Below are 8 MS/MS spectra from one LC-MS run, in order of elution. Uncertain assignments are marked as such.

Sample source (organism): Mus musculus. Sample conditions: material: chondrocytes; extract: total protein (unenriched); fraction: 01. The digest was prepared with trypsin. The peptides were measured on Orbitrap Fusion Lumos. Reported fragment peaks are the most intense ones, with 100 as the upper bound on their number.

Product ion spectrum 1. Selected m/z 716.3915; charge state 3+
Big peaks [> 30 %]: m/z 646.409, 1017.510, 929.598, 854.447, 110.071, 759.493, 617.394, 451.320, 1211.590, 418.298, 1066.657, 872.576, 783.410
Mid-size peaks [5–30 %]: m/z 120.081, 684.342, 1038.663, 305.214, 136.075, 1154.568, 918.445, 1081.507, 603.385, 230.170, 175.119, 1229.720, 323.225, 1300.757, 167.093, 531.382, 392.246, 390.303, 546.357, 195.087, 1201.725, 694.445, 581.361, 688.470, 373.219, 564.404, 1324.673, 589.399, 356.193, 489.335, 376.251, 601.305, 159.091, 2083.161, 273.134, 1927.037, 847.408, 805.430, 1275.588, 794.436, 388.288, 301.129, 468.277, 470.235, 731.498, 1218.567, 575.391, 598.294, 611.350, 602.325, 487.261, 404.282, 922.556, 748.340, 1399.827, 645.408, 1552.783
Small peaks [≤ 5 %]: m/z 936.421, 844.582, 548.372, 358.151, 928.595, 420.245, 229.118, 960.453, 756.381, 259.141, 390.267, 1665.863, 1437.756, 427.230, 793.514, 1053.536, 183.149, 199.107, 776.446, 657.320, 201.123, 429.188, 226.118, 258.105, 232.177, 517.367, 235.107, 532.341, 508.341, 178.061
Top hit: [+304.2071]-ILDLLGHYAVM[+15.9949]NNPTR
Reliability: 0.99
Labelled peaks:
  110.071 imm(H)
  136.075 imm(Y)
  167.093 int. GH-CO
  175.119 y1
  195.087 int. GH
  199.107 int. PT
  201.123 int. LD-CO
  229.118 int. LD
  235.107 int. YA
  259.141 y2-NH3
  273.134 int. HY-CO
  301.129 int. HY
  305.214 cleaved tag
  356.193 y3-NH3
  358.151 int. GHY
  373.219 y3
  390.303 a1
  418.298 b1
  429.188 int. GHYA
  470.235 y4-NH3
  487.261 y4
  531.382 b2
  601.305 y5
  646.409 b3
  684.342 y6-CH4SO
  731.498 a4
  748.340 y6
  759.493 b4
  783.410 y7-CH4SO
  844.582 a5
  847.408 y7
  854.447 y8-CH4SO
  872.576 b5
  918.445 y8
  929.598 b6
  1017.510 y9-CH4SO
  1038.663 a7
  1066.657 b7
  1081.507 y9
  1154.568 y10-CH4SO
  1201.725 a8
  1211.590 y11-CH4SO
  1218.567 y10
  1229.720 b8
  1275.588 y11
  1300.757 b9
  1324.673 y12-CH4SO
  1399.827 b10
  1437.756 y13-CH4SO
  1552.783 y14-CH4SO
  1665.863 y15-CH4SO

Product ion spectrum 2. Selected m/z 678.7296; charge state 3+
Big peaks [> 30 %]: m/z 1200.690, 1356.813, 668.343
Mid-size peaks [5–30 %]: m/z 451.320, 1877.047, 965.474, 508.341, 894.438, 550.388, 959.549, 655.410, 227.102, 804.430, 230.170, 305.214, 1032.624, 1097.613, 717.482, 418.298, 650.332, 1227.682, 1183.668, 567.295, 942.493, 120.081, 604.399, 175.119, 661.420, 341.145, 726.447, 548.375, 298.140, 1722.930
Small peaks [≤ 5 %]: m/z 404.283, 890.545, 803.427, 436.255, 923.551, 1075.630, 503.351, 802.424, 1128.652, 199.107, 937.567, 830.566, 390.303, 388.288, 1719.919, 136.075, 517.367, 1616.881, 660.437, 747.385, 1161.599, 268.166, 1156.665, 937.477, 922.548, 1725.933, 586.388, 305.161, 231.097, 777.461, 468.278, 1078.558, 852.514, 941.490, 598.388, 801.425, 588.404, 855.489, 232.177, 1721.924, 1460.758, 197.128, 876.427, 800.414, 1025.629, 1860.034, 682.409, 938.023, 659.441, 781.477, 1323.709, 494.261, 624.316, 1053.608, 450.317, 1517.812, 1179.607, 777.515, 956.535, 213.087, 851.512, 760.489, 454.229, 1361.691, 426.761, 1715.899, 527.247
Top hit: [+304.2071]-IVAATLSDPELFK[+304.2071] plus a sodium ion in place of a proton (+21.982 Da), site not determined
Reliability: 0.40
Labelled peaks:
  120.081 imm(F)
  305.214 cleaved tag
  390.303 a1
  418.298 b1
  451.320 y1
  517.367 b2
  588.404 b3
  598.388 y2
  659.441 b4
  760.489 b5
  959.549 y5
  1075.630 b8
  1161.599 y7
  1323.709 b10
  1517.812 y11
  1616.881 y12

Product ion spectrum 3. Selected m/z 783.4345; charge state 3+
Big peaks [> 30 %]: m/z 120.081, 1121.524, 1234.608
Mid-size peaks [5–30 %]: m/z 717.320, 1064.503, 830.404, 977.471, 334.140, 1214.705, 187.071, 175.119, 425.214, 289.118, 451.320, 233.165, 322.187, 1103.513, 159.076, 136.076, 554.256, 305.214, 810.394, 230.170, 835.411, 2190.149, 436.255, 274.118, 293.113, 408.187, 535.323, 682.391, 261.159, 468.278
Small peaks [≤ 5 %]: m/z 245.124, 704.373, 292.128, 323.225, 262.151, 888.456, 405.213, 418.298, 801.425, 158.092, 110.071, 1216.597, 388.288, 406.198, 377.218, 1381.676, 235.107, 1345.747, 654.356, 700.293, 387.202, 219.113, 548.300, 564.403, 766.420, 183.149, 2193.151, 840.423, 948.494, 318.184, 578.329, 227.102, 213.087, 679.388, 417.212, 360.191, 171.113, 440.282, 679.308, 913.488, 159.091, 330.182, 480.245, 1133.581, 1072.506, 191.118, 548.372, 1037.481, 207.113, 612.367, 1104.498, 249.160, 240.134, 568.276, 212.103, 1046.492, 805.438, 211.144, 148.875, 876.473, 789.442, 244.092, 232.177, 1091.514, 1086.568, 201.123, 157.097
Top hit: [+304.2071]-LRDILSPDMISPPLGDFR via the M+2 peak
Reliability: 0.80
Labelled peaks:
  120.081 imm(F)
  158.092 y1-NH3
  175.119 y1
  219.113 y3++
  305.214 cleaved tag
  322.187 y2
  418.298 b1
  480.245 int. PPLGD
  704.373 y6
  801.425 y7
  888.456 y8
  1214.705 b8
  1345.747 b9

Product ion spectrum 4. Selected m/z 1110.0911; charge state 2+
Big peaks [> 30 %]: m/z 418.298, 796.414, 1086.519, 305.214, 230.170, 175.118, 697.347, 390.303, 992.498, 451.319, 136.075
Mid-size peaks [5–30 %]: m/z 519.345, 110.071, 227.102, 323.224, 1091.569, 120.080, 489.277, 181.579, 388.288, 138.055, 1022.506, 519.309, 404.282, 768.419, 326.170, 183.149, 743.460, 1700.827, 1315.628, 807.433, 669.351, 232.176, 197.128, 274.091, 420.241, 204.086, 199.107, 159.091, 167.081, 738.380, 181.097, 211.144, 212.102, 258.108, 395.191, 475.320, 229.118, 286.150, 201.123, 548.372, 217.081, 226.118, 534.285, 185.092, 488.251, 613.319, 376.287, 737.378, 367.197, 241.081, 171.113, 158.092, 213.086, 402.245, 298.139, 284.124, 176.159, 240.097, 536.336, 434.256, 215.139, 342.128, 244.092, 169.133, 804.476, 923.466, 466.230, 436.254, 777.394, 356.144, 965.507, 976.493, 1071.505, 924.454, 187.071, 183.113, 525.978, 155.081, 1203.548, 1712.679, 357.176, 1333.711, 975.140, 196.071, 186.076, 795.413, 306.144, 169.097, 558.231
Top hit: [+304.2071]-LTPTSVLDYFGTESVQR via the M+2 peak
Reliability: 0.99
Labelled peaks:
  120.080 imm(F)
  136.075 imm(Y)
  158.092 y1-NH3
  175.118 y1
  286.150 y2-NH3
  305.214 cleaved tag
  306.144 int. FGT
  390.303 a1
  402.245 y3
  418.298 b1
  489.277 y4
  519.345 b2
  613.319 int. PTSVLD
  804.476 b5
  1086.519 y9

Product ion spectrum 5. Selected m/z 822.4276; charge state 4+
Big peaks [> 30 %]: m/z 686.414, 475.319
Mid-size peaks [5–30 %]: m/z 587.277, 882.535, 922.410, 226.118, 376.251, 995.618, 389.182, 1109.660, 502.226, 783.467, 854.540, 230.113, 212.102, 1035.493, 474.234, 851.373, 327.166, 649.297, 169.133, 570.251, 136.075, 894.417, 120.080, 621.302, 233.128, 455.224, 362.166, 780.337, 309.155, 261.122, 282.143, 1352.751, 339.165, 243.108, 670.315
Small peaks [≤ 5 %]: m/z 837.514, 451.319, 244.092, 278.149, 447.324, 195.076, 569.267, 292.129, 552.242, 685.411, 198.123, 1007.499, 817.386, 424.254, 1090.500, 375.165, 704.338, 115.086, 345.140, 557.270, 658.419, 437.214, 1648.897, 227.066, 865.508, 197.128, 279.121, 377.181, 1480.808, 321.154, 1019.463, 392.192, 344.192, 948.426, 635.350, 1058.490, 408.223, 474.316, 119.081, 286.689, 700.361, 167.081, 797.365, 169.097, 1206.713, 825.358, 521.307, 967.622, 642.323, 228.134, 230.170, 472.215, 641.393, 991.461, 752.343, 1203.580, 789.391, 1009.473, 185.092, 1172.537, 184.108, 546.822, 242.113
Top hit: [+304.2071]-AVPNPVINPYQPAPPSGYFMAAIPQTQN
Reliability: 0.90
Labelled peaks:
  120.080 imm(F)
  136.075 imm(Y)
  167.081 int. PS-H2O
  169.097 int. PA
  169.133 int. VP-CO
  184.108 int. PN-CO
  185.092 int. PS
  197.128 int. VP
  198.123 int. QP-CO
  212.102 int. PN
  226.118 int. QP
  228.134 int. IN
  230.113 int. QT
  242.113 int. PSG
  243.108 y2-H2O
  244.092 y2-NH3
  261.122 y2
  282.143 int. PPS
  292.129 int. YQ
  309.155 int. PNP
  327.166 int. PQT
  339.165 int. PPSG
  345.140 y3-NH3
  362.166 y3
  375.165 int. NPY
  376.251 b1
  389.182 int. PYQ
  408.223 int. VPNP
  424.254 int. NPVI
  447.324 a2
  455.224 int. PQTQ
  472.215 y4-H2O
  475.319 b2
  502.226 int. PPSGY
  521.307 int. PNPVI
  552.242 int. PSGYF
  557.270 int. PYQPA
  569.267 y5-H2O
  570.251 y5-NH3
  587.277 y5
  635.350 int. PNPVIN
  649.297 int. PPSGYF
  658.419 a4
  686.414 b4
  700.361 y6
  783.467 b5
  854.540 a6
  865.508 b6-NH3
  882.535 b6
  967.622 a7
  995.618 b7
  1109.660 b8
  1206.713 b9
  1352.751 b10-NH3
  1480.808 b11-NH3
  1648.897 b13-NH3

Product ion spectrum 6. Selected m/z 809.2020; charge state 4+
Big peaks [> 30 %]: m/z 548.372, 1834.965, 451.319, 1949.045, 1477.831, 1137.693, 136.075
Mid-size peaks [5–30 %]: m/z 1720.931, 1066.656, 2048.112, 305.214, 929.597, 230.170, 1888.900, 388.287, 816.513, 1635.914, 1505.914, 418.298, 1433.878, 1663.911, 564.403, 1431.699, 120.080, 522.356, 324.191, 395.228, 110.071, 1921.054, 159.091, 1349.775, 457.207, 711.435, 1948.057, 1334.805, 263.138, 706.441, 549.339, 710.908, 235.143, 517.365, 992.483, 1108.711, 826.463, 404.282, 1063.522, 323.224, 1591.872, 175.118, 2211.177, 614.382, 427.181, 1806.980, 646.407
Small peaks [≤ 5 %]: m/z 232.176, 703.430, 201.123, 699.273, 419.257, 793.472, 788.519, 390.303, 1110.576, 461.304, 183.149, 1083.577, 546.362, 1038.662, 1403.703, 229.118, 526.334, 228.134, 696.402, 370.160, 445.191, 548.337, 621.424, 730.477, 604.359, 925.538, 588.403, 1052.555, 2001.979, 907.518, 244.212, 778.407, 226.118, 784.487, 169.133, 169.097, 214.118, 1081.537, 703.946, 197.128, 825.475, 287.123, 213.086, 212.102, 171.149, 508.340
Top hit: [+304.2071]-LVEGILHAPDAGWGNLVYVVN[+0.9840]YPK[+304.2071]
Reliability: 0.85
Runners-up: [+304.2071]-LVEGILHAPDAGWGN[+0.9840]LVYVVNYPK[+304.2071] (prob. 0.10)
Labelled peaks for the first candidate:
  110.071 imm(H)
  136.075 imm(Y)
  159.091 imm(W)
  169.097 int. AP
  201.123 int. VE-CO
  213.086 int. PD
  228.134 int. NL
  229.118 int. VE
  235.143 int. VY-CO
  263.138 int. VY
  305.214 cleaved tag
  390.303 a1
  418.298 b1
  451.319 y1
  517.365 b2
  548.372 y2
  646.407 b3
  703.430 b4
  710.908 b11++
  711.435 y3
  788.519 a5
  816.513 b5
  826.463 y4
  925.538 y5
  929.597 b6
  1038.662 a7
  1066.656 b7
  1137.693 b8
  1349.775 b10
  1477.831 b12
  1635.914 a13
  1663.911 b13
  1720.931 b14
  1806.980 a15
  1834.965 b15
  1948.057 b16

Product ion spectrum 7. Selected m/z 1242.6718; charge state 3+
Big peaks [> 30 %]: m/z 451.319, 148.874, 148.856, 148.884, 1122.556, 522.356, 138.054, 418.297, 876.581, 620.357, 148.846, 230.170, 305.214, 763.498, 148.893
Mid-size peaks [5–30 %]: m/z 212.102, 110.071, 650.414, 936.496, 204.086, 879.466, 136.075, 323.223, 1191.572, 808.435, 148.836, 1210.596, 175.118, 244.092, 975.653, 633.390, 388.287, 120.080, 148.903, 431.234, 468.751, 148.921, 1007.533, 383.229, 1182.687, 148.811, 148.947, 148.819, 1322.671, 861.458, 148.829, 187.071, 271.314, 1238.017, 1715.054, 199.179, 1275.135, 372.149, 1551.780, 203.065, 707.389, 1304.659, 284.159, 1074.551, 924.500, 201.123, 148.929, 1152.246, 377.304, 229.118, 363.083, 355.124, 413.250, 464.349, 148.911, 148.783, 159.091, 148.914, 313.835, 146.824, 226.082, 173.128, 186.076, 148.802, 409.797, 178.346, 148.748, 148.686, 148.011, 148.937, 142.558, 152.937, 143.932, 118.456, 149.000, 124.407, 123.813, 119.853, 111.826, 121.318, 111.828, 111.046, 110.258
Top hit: [+304.2071]-LSDSTAGADSLLDISSEADQQDLLVLLQAK[+304.2071] via the M+1 peak
Reliability: 0.99
Labelled peaks:
  244.092 int. GAD
  305.214 cleaved tag
  372.149 int. DQQ
  418.297 b1
  451.319 y1
  522.356 y2
  620.357 b3
  633.390 y3-NH3
  650.414 y3
  707.389 b4
  763.498 y4
  808.435 b5
  861.458 b6-H2O
  876.581 y5
  879.466 b6
  936.496 b7
  975.653 y6
  1007.533 b8
  1122.556 b9
  1191.572 b10-H2O
  1304.659 b11-H2O
  1322.671 b11

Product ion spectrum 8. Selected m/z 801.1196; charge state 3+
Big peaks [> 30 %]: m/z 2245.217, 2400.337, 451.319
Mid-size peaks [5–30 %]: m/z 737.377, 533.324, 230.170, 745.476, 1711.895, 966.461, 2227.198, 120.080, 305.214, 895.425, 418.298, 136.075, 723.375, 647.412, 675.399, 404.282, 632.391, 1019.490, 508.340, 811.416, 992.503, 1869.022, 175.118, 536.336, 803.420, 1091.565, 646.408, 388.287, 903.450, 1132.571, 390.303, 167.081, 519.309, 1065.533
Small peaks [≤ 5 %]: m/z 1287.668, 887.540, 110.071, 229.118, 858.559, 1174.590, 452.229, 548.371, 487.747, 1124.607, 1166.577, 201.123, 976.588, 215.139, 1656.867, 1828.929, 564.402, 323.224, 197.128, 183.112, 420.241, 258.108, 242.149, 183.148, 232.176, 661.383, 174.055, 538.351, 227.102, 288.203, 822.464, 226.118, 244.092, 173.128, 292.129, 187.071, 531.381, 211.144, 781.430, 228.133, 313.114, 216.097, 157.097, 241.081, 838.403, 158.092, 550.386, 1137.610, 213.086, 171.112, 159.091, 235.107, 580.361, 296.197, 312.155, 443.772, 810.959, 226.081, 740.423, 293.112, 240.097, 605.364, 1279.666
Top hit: [+304.2071]-IDVLLQQIEELGSEGK[+304.2071] plus a sodium ion in place of a proton (+21.982 Da), site not determined
Reliability: 0.90
Labelled peaks:
  305.214 cleaved tag
  390.303 a1
  418.298 b1
  451.319 y1
  508.340 y2
  533.324 b2
  632.391 b3
  745.476 b4
  781.430 y5
  858.559 b5
  1174.590 y8
  1287.668 y9
  1656.867 y12
  1869.022 y14